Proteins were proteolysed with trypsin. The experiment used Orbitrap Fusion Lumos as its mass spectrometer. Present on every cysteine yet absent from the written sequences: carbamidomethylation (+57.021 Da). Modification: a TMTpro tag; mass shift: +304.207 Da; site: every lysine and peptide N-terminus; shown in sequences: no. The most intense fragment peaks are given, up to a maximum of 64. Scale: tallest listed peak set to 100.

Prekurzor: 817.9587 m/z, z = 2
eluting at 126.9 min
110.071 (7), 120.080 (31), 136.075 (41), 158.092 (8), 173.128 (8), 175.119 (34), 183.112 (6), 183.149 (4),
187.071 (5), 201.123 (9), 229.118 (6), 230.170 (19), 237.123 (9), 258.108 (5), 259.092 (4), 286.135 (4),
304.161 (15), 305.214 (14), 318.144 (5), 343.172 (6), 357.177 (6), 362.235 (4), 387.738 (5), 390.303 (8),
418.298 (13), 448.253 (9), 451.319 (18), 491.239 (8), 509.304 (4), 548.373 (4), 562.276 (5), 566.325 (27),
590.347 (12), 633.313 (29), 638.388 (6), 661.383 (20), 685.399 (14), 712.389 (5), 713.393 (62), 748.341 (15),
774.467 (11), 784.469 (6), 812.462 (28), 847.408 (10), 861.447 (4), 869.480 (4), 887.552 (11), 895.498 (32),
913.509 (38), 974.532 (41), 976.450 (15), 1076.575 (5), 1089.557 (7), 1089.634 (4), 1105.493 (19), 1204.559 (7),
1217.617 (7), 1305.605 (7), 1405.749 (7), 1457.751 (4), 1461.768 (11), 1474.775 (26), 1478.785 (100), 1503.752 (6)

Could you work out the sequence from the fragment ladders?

The 2+ precursor at m/z 817.9587 corresponds to a neutral mass of 1633.903 Da.

From the C-terminus, the y series, with water plus one proton (19.018) as its origin:
y1 175.119: +156.101 = R
y2 304.161: +129.042 = E
y 861.447: +557.286 = a gap of unknown composition
y 974.532: +113.085 = L/I
y 1089.557: +115.025 = D
y 1217.617: +128.060 = Q
Last y -> MH+ (whole peptide): 417.29 = L/I with the terminal +304.21

b-ion ladder, read starting at the N-terminus, from a single proton (1.007):
b1 418.298: +417.291 = L/I with the terminal +304.21
b3 661.383: +243.085 = a gap that may be D + Q, or E + N, or G + W (this step gives no order)
b4 774.467: +113.084 = L/I
b5 887.552: +113.085 = L/I
b7 1089.634: +202.082 = a gap that may be A + M, or T + T (this step gives no order)

Joining the ladders at b 1089.634 and y 304.161: 242.12 = a gap that may be E + L/I (this step gives no order)

Together the steps give LQDLL<202.082><242.12>ER, with each open stretch written as its mass. Leu and Ile weigh the same, so both are written L.

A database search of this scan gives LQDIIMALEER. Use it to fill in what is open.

202.082: MA, 202.078 by calculation
242.12: LE, 242.127 by calculation
Whole peptide: calculated 1633.903 Da, measured 1633.903.

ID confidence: confident
Identified fragments: 158.092 y1-NH3 | 175.119 y1 | 304.161 y2 | 305.214 cleaved tag | 390.303 a1 | 418.298 b1 | 661.383 b3 | 774.467 b4 | 861.447 y7 | 887.552 b5 | 974.532 y8 | 1089.557 y9 | 1089.634 b7 | 1217.617 y10